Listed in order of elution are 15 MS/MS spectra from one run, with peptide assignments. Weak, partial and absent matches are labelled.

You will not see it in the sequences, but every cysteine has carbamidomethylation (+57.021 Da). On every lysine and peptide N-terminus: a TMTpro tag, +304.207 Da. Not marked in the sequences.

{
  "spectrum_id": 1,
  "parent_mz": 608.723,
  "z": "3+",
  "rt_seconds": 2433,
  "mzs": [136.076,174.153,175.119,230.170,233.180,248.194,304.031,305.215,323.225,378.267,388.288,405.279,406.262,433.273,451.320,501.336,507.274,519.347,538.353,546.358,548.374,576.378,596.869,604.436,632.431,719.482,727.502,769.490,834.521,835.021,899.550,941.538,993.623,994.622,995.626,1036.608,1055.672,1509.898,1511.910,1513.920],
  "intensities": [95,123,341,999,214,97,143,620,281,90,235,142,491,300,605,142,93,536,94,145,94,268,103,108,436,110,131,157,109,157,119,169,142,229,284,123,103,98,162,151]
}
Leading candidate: TLIHGDKK
Confidence in the match: confident, 99%
PTMs: only the fixed ones
What each peak is:
- tag ion, 305.215
- a1, 378.267
- b1, 406.262
- y1, 451.320
- b2-18, 501.336
- b2, 519.347
- y5(2+), 596.869
- a3, 604.436
- b3, 632.431
- b4, 769.490
- b6, 941.538
- y4, 1055.672

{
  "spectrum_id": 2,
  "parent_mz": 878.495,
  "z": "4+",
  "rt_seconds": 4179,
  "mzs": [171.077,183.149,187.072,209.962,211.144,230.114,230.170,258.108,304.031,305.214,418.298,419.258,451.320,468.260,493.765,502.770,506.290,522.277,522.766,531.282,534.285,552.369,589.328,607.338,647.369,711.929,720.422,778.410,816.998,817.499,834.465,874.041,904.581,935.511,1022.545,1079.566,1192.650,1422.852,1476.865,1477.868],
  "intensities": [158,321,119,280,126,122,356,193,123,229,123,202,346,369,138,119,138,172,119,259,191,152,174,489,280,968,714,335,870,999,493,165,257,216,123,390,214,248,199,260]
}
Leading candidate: NSTLNTSGLSTQGEALPIPGAHRPGVVTK
Confidence in the match: confident, 99%
PTMs: only the fixed ones
What each peak is:
- int. LP-28, 183.149
- int. GE, 187.072
- int. LP, 211.144
- int. TQ, 230.114
- int. GEA, 258.108
- tag ion, 305.214
- b1, 419.258
- y1, 451.320
- b2, 506.290
- y2, 552.369
- b3-18, 589.328
- b3, 607.338
- y11(2+), 711.929
- b4, 720.422
- y13(2+), 816.998
- y13(2+) 13C, 817.499
- b5, 834.465
- y6, 904.581
- b6, 935.511
- b7, 1022.545
- b8, 1079.566
- b9, 1192.650
- y11, 1422.852

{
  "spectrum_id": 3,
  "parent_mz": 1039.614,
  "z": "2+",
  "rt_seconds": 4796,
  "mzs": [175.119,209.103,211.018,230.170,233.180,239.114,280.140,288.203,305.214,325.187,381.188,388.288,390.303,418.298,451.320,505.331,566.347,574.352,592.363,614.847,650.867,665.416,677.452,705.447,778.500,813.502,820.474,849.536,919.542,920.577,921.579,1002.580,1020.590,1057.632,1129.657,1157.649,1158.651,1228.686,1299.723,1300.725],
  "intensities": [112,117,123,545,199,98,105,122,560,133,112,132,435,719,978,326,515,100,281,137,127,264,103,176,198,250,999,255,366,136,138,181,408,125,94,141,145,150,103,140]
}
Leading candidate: LSSLDVTHAALVDK selected as M+1
Confidence in the match: confident, 99%
PTMs: only the fixed ones
Protein: Glycine N-acyltransferase-like protein (Glyatl1, B1H250)
Location: 170-183
What each peak is:
- int. HA, 209.103
- int. TH, 239.114
- int. HAA, 280.140
- tag ion, 305.214
- int. THAA, 381.188
- a1, 390.303
- b1, 418.298
- y1, 451.320
- b2, 505.331
- y2, 566.347
- b3-18, 574.352
- b3, 592.363
- b9(2+), 614.847
- y3, 665.416
- a4, 677.452
- b4, 705.447
- y4, 778.500
- b5, 820.474
- y5, 849.536
- b6, 919.542
- y6, 920.577
- y6 13C, 921.579
- b7-18, 1002.580
- b7, 1020.590
- y7, 1057.632
- a8, 1129.657
- b8, 1157.649
- b8 13C, 1158.651
- b9, 1228.686
- b10, 1299.723
- b10 13C, 1300.725

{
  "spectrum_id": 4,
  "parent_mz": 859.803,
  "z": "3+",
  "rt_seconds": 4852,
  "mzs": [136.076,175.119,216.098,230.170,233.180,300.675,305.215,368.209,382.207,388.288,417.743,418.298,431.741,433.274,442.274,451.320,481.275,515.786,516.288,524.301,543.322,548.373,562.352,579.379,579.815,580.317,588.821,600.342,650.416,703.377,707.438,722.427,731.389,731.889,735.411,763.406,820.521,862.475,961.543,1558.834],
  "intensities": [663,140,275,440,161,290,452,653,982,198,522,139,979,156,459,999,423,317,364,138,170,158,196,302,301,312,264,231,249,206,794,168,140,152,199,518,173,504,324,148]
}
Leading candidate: HTGYVVSQLDGMYLGAQK selected as M+2
Confidence in the match: confident, 99%
PTMs: only the fixed ones
Protein: Phospholipase B-like 1 (Plbd1, Q5U2V4)
Location: 162-179
What each peak is:
- imm. Y, 136.076
- int. SQ, 216.098
- b3(2+), 300.675
- tag ion, 305.215
- b4(2+), 382.207
- b5(2+), 431.741
- b1, 442.274
- y1, 451.320
- b6(2+), 481.275
- b7-18(2+), 515.786
- b7-18(2+) 13C, 516.288
- b2, 543.322
- y2-17, 562.352
- y2, 579.379
- b8-18(2+), 579.815
- b8-18(2+) 13C, 580.317
- b8(2+), 588.821
- b3, 600.342
- y3, 650.416
- y4, 707.438
- b11(2+), 731.389
- b11(2+) 13C, 731.889
- a4, 735.411
- b4, 763.406
- y5, 820.521
- b5, 862.475
- b6, 961.543

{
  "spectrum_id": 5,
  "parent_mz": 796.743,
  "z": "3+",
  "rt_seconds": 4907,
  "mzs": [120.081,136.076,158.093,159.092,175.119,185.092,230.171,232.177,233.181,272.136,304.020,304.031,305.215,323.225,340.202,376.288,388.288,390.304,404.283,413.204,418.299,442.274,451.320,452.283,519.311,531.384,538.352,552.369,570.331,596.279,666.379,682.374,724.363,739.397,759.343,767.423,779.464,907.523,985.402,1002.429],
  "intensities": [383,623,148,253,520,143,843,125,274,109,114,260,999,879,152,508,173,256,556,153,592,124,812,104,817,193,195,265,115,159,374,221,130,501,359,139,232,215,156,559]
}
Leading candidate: VDFLQLM[+15.9949]MN[+0.9840]AHNDSK
Confidence in the match: probable, 85%
PTMs: oxidation on M7 and deamidation on N9
What each peak is:
- imm. F, 120.081
- tag ion, 305.215
- a1, 376.288
- b1, 404.283
- y1, 451.320
- b2, 519.311
- y2, 538.352
- b3, 666.379
- y4, 767.423
- b4, 779.464
- b5, 907.523

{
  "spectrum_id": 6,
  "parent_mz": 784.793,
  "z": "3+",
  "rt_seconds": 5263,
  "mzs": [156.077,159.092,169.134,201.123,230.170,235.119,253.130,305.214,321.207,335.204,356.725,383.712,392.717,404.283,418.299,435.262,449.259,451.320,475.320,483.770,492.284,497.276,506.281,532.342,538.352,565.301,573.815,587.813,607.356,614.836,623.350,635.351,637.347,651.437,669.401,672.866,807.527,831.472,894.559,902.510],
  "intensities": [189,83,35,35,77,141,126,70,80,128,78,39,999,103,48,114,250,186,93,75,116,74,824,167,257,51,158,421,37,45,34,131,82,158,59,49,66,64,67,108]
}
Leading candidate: VAGHDINYVALSGVLSK selected as M+1
Confidence in the match: confident, 99%
PTMs: only the fixed ones
Protein: Alpha-methylacyl-CoA racemase (Amacr, P70473)
Location: 119-135
What each peak is:
- int. LS, 201.123
- tag ion, 305.214
- b4(2+), 335.204
- b5-18(2+), 383.712
- b5(2+), 392.717
- b1, 404.283
- b6(2+), 449.259
- y1, 451.320
- b2, 475.320
- b7-18(2+), 497.276
- b7(2+), 506.281
- b3, 532.342
- y2, 538.352
- b8(2+), 587.813
- b9(2+), 637.347
- y3, 651.437
- b4, 669.401
- b10(2+), 672.866
- y5, 807.527
- y6, 894.559

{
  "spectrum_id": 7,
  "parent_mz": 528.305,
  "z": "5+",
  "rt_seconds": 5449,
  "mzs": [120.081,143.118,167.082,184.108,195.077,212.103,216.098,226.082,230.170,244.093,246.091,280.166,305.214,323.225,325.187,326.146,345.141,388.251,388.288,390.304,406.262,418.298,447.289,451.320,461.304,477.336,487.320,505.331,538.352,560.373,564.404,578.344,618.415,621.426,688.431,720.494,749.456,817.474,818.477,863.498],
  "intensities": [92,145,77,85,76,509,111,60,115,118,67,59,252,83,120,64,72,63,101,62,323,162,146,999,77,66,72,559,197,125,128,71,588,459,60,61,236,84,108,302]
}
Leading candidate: TVLMNPNIASVQTNEVGLK selected as M+1
Confidence in the match: confident, 98%
PTMs: only the fixed ones
Protein: Carbamoyl-phosphate synthase [ammonia], mitochondrial (Cps1, P07756)
Location: 459-477
What each peak is:
- int. NP-28, 184.108
- int. NP, 212.103
- int. TN, 216.098
- int. NE-18, 226.082
- int. NE, 244.093
- int. MN, 246.091
- tag ion, 305.214
- int. PNI, 325.187
- int. NPN, 326.146
- int. TNE, 345.141
- b1, 406.262
- y1, 451.320
- a2, 477.336
- b2-18, 487.320
- b2, 505.331
- y2, 564.404
- b3, 618.415
- y3, 621.426
- y4, 720.494
- b4, 749.456
- b5, 863.498

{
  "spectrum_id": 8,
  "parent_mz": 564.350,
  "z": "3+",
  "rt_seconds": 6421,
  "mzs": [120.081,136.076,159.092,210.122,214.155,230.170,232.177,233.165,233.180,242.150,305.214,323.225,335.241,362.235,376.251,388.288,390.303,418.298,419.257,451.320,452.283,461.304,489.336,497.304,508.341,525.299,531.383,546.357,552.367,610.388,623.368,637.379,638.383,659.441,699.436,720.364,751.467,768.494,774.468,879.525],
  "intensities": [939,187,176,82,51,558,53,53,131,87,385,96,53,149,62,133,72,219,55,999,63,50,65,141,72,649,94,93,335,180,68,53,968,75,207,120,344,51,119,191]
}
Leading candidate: GYLLQIFTK
Confidence in the match: confident, 99%
PTMs: only the fixed ones
Protein: 4-hydroxyphenylpyruvate dioxygenase (Hpd, P32755)
Location: 330-338
What each peak is:
- imm. F, 120.081
- imm. Y, 136.076
- int. LQ-28, 214.155
- int. LQ, 242.150
- tag ion, 305.214
- b1, 362.235
- y1, 451.320
- a2, 497.304
- b2, 525.299
- y2, 552.367
- a3, 610.388
- b3, 638.383
- y3, 699.436
- b4, 751.467
- b5, 879.525

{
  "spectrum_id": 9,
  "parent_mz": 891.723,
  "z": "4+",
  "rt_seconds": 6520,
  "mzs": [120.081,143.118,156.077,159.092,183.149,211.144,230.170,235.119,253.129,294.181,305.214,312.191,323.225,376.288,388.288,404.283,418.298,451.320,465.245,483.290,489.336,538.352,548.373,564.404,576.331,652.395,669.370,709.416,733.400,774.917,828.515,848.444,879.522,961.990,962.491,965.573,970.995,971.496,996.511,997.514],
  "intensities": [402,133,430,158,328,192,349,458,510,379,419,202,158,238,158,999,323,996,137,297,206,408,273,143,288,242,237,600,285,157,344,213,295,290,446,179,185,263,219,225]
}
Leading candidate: VPVLDHWWQTETGSPITASCIGLGNSK selected as M+2
Confidence in the match: confident, 99%
PTMs: only the fixed ones
Protein: Acyl-CoA synthetase short-chain family member 3, mitochondrial (Acss3, A0A0G2K047)
Location: 438-464
What each peak is:
- imm. W, 159.092
- int. PI-28, 183.149
- int. PI, 211.144
- int. PIT-18, 294.181
- tag ion, 305.214
- int. PIT, 312.191
- a1, 376.288
- b1, 404.283
- y1, 451.320
- int. VLDH, 465.245
- b6(2+), 483.290
- y2, 538.352
- b7(2+), 576.331
- y3, 652.395
- b8(2+), 669.370
- y4, 709.416
- b9(2+), 733.400
- b10-18(2+), 774.917
- b5, 828.515
- b11(2+), 848.444
- y6, 879.522
- b14-18(2+), 961.990
- b14-18(2+) 13C, 962.491
- b6, 965.573
- b14(2+), 970.995
- b14(2+) 13C, 971.496

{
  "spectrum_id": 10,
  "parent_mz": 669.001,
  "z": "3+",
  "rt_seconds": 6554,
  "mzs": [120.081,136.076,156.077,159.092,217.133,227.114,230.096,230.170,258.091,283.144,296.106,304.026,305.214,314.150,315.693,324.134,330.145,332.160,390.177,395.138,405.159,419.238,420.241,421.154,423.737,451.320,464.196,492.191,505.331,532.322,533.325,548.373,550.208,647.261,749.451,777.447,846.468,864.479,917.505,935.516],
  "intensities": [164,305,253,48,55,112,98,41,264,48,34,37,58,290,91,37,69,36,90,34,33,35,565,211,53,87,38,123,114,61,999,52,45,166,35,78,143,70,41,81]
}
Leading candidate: DIPFSAIYFPCYAH
Confidence in the match: confident, 99%
PTMs: only the fixed ones
Protein: Electrogenic aspartate/glutamate antiporter SLC25A13, mitochondrial (Slc25a13, F1LZW6)
Location: 494-507
What each peak is:
- imm. F, 120.081
- imm. Y, 136.076
- y1, 156.077
- y2, 227.114
- int. PC-28, 230.096
- int. PC, 258.091
- tag ion, 305.214
- int. PFS-18, 314.150
- y5(2+), 324.134
- int. PFS, 332.160
- y3, 390.177
- int. CYA, 395.138
- int. FPC, 405.159
- b1, 420.241
- int. PCY, 421.154
- int. PCYA, 492.191
- a2, 505.331
- b2, 533.325
- y4, 550.208
- y5, 647.261
- a4, 749.451
- b4, 777.447
- b5-18, 846.468
- b5, 864.479
- b6-18, 917.505
- b6, 935.516

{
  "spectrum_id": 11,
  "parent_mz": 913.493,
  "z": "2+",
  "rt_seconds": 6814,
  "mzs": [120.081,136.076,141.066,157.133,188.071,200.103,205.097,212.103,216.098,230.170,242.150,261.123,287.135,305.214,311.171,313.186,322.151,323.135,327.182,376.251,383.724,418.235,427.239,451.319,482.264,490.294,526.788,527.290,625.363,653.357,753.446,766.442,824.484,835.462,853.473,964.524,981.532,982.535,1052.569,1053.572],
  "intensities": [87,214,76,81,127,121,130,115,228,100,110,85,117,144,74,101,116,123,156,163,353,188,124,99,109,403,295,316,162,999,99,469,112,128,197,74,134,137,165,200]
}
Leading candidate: ANYLSQALQAGTVW
Confidence in the match: confident, 99%
PTMs: only the fixed ones
Protein: Aldehyde dehydrogenase, mitochondrial (Aldh2, P11884)
Location: 458-471
What each peak is:
- imm. Y, 136.076
- int. QA, 200.103
- y1, 205.097
- int. SQ, 216.098
- int. LQ, 242.150
- int. SQA, 287.135
- tag ion, 305.214
- int. QAL, 313.186
- b1, 376.251
- b2, 490.294
- a3, 625.363
- b3, 653.357
- b4, 766.442
- b5-18, 835.462
- b5, 853.473
- b6, 981.532
- b6 13C, 982.535
- b7, 1052.569
- b7 13C, 1053.572

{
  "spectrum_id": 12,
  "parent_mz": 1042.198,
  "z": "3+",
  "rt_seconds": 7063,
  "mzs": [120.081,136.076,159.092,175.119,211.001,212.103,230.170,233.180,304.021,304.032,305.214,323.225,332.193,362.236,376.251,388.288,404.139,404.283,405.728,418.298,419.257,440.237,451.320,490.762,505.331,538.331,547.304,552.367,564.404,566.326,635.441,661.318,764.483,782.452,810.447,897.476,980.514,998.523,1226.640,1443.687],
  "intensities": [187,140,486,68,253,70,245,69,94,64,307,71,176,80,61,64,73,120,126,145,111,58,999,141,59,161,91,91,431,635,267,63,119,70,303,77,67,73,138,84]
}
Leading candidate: GGFPFSTLDCGWIVADCTAEALK selected as M+1
Confidence in the match: confident, 99%
PTMs: only the fixed ones
Protein: Lanosterol synthase (Lss, P48450)
Location: 441-463
What each peak is:
- imm. F, 120.081
- imm. W, 159.092
- tag ion, 305.214
- b1, 362.236
- int. CGW, 404.139
- b2, 419.257
- y1, 451.320
- a3, 538.331
- y2, 564.404
- b3, 566.326
- y3, 635.441
- int. PFSTLD, 661.318
- y4, 764.483
- a5, 782.452
- b5, 810.447
- b6, 897.476
- b7-18, 980.514
- b7, 998.523
- b9, 1226.640
- b11, 1443.687

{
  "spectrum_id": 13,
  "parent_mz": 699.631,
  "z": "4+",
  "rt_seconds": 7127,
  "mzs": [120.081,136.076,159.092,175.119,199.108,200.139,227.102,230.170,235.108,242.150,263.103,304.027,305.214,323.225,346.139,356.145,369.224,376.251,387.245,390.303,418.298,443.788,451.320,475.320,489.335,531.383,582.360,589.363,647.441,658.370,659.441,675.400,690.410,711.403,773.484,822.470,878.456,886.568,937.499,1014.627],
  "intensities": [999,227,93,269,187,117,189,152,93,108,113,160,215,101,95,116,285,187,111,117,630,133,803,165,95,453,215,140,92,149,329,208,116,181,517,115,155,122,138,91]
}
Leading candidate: ILQNIQVFDFTFSPEEMK selected as M+1
Confidence in the match: confident, 99%
PTMs: only the fixed ones
Protein: Aldo-keto reductase family 1 member A1 (Akr1a1, P51635)
Location: 270-287
What each peak is:
- imm. F, 120.081
- int. PE-28, 199.108
- int. PE, 227.102
- int. FS, 235.108
- int. LQ, 242.150
- int. FD, 263.103
- tag ion, 305.214
- int. PEE, 356.145
- a1, 390.303
- b1, 418.298
- y1, 451.320
- b2, 531.383
- y2, 582.360
- b3, 659.441
- y3, 711.403
- b4, 773.484
- b5, 886.568
- y5, 937.499
- b6, 1014.627

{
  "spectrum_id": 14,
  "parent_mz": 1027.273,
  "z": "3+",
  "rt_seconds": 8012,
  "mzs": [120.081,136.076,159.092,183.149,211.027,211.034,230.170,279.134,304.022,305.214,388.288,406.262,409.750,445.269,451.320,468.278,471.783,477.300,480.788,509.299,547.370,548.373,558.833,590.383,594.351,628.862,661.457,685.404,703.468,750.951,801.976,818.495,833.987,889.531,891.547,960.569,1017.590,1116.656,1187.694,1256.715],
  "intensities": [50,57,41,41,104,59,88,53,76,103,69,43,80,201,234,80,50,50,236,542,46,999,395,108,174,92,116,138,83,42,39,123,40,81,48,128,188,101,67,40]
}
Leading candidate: QEVNGTLPLIKFNGAQVNPK
Confidence in the match: possible, 55%
Also possible: QTITAQNAAVQAVKAHSSTLK, unlikely, 10%
What each peak is (best match):
- imm. F, 120.081
- y5(2+), 445.269
- y1, 451.320
- y6(2+), 480.788
- y7(2+), 509.299
- y5, 889.531
- y6, 960.569
- y7, 1017.590

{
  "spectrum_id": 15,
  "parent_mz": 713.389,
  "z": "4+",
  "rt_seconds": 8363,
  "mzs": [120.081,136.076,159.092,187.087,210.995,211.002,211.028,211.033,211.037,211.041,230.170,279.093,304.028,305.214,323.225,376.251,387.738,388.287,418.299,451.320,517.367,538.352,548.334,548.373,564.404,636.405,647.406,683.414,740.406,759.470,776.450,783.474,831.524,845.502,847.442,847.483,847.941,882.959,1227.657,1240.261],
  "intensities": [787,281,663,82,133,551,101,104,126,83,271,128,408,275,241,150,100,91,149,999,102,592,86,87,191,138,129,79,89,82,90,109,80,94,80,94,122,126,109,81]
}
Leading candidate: AFIFIDESHITDAFTWLSK selected as M+1
Confidence in the match: probable, 90%
PTMs: only the fixed ones
What each peak is:
- imm. F, 120.081
- imm. W, 159.092
- tag ion, 305.214
- b1, 376.251
- y1, 451.320
- y2, 538.352
- b3, 636.405
- b4, 783.474
- b12(2+), 847.442
- b12(2+) 13C, 847.941
- b13(2+), 882.959
- b8, 1227.657

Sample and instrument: The specimen is from Rattus norvegicus. The sample: strain: Wistar (RjHan:WI), male; material: liver; fraction: 1. The digesting enzyme was trypsin. The fragmentation method was HCD, and the measurements were made on Q Exactive HF.